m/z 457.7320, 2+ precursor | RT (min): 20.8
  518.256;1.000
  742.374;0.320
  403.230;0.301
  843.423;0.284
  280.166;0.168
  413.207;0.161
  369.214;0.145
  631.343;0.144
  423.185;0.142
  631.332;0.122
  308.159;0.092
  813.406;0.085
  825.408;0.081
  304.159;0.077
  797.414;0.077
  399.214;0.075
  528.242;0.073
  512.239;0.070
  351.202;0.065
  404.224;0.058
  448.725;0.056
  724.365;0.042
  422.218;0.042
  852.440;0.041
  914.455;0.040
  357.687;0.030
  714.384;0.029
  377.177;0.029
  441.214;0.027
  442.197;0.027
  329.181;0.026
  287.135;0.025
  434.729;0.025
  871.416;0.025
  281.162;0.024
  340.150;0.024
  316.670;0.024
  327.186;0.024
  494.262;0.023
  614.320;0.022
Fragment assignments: y3 +DIR 403.230 | y4 +D 518.256 | y5^2 +P 308.159 | b5 512.239 | precursor-H2O^2 448.725 | precursor 914.455
Match: ELGPDDIR (confidence 0.70)

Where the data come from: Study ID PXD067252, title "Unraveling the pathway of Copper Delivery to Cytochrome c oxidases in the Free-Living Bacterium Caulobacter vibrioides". Derived from Caulobacter vibrioides NA1000. Experimental condition: strain: NA1000; material: whole cells. The digesting enzyme was trypsin. Instrument: timsTOF Pro.